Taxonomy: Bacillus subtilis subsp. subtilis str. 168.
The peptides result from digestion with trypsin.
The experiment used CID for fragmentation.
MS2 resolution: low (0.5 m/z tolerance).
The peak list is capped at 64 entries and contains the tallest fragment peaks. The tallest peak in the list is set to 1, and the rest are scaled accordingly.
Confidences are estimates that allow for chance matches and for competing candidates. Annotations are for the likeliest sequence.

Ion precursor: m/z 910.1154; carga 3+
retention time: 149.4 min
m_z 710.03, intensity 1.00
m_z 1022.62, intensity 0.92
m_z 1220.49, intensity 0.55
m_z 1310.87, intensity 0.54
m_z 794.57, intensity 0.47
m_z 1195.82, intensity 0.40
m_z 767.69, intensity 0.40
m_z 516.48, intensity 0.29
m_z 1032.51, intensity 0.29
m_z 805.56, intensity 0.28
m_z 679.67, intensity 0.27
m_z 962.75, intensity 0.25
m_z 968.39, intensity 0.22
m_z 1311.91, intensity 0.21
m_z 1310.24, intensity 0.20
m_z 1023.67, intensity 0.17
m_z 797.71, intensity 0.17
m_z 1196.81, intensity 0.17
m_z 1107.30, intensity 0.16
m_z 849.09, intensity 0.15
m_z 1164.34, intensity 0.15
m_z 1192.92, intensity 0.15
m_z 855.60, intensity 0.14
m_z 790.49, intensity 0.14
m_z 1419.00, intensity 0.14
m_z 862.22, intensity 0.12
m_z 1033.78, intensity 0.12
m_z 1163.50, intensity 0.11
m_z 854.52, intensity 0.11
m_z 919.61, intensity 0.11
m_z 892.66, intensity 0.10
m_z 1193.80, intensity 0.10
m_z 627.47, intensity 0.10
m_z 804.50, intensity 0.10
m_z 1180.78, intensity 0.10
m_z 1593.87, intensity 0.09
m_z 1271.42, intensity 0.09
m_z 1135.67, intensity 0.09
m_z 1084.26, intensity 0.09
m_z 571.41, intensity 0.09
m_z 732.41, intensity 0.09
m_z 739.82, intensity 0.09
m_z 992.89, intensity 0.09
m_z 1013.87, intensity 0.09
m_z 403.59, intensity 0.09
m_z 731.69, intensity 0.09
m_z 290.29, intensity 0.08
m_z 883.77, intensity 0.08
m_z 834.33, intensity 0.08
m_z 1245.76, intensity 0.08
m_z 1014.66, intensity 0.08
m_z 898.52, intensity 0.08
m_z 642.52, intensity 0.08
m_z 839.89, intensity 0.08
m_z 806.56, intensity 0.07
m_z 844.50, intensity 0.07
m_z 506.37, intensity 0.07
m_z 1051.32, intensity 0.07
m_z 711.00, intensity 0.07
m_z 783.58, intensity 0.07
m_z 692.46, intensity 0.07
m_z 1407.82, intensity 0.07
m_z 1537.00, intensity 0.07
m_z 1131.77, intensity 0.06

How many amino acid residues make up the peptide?
Length: 25 residues.

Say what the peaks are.
y2 +DR 290.29 | y4 +LL 516.48 | y5 +Y 679.67 | y6 +D 794.57 | y8 +DI 1022.62 | y9 +L 1135.67 | y10 +G 1192.92 | y12 +PE 1419.00 | y12^2 710.03 | y13^2 +D 767.69 | y14^2 +Y 849.09 | y17^2 +GGL 962.75 | y21^2 1180.78 | b6 571.41 | b7 +A 642.52 | b8 +Y 805.56 | b10 +GG 919.61 | b11 +L 1032.51 | b12 +Y 1195.82 | b13 +D 1310.87 | b14 +P 1407.82 | b15 +E 1537.00 | b16 +G 1593.87 | b16^2 797.71 | b19^2 +LDI 968.39 | b21^2 +DY 1107.30 | b23^2 +LL 1220.49 | b9-H2O 844.50 | y3 or b8^2 403.59 | b8+i 806.56 | y8+i 1023.67 | y10+i 1193.80 | b12+i 1196.81 | b13+i 1311.91

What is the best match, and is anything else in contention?
VVGISDAYGGLYDPEGLDIDYLLDR
Estimated probability: 99%
Alternative assignments: none in contention